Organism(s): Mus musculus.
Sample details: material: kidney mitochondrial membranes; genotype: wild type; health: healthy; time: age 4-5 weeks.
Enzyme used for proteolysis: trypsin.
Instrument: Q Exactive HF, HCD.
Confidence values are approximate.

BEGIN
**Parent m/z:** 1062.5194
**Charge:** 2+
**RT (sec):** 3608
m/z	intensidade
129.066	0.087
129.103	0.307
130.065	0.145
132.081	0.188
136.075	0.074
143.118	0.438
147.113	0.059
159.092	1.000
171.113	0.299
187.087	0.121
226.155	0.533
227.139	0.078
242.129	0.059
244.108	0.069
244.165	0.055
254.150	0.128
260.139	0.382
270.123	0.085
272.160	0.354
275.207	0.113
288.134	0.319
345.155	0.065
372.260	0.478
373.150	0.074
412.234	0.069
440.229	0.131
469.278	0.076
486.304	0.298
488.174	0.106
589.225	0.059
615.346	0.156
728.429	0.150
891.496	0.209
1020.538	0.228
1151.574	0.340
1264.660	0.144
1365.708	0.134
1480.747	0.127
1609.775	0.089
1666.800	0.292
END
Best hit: GITWGEDTLMEYLENPKK
Probability correct: 99%
Alternatives: none
PTMs: none
Explained intensity: 90%
Backbone bonds with an ion: 16 of 17
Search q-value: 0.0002
Measured neutral mass: 2123.024 Da
Order not shown by the fragments: G1-I2
Annotation: {"y1": 147.113, "y2": 275.207, "y3": 372.260, "y4": 486.304, "y5": 615.346, "y6": 728.429, "y7": 891.496, "y8": 1020.538, "y9": 1151.574, "y10": 1264.660, "y11": 1365.708, "y12": 1480.747, "y13": 1609.775, "y14": 1666.800, "b2": 171.113, "b3": 272.160, "y1-18": 129.103, "y4-17": 469.278, "b3-18": 254.150, "b4-18": 440.229, "a2": 143.118, "a3": 244.165, "internal PK": 226.155, "internal WG": 244.108, "internal TW-28": 260.139, "internal TW-18": 270.123, "internal TW": 288.134, "internal TWG": 345.155, "internal WGE": 373.150, "internal WGED": 488.174, "immonium Y": 136.075, "immonium W": 159.092}